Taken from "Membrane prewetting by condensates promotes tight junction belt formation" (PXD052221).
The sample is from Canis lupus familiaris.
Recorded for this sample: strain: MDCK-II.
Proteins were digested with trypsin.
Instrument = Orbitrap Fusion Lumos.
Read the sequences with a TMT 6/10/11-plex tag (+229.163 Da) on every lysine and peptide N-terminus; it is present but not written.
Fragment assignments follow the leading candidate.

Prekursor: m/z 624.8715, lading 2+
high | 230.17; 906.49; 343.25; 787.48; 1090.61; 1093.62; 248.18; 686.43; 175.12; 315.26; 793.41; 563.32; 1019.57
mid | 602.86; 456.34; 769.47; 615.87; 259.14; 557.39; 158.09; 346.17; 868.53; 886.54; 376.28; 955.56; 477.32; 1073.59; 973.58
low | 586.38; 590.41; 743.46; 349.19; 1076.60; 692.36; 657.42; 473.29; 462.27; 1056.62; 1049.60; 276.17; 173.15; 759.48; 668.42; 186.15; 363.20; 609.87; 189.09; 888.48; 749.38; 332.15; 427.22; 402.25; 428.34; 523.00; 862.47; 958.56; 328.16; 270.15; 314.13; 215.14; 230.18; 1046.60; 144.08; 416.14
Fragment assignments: 158.09 -> y1-NH3; 175.12 -> y1; 189.09 -> ST internal; 215.14 -> IT internal; 230.17 -> tag ion; 259.14 -> y2-NH3; 276.17 -> y2; 314.13 -> TET-H2O internal; 315.26 -> a1; 332.15 -> TET internal; 343.25 -> b1; 346.17 -> y3-NH3; 363.20 -> y3; 428.34 -> a2; 456.34 -> b2; 462.27 -> y4; 557.39 -> b3; 563.32 -> y5; 615.87 -> precursor-H2O++; 668.42 -> b4-H2O; 686.43 -> b4; 692.36 -> y6; 759.48 -> a5; 769.47 -> b5-H2O; 787.48 -> b5; 793.41 -> y7; 868.53 -> b6-H2O; 886.54 -> b6; 888.48 -> y8-H2O; 906.49 -> y8; 955.56 -> b7-H2O; 973.58 -> b7; 1056.62 -> b8-H2O
Matches:
1. IITETVSTR, 99%
Modified residues: only the fixed ones; Calculated monoisotopic mass: 1247.7288 Da; Precursor error: -0.3 ppm; Share of listed intensity explained: 66%; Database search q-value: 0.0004; Neutral mass: 1247.728 Da; Residues the ladder does not order: none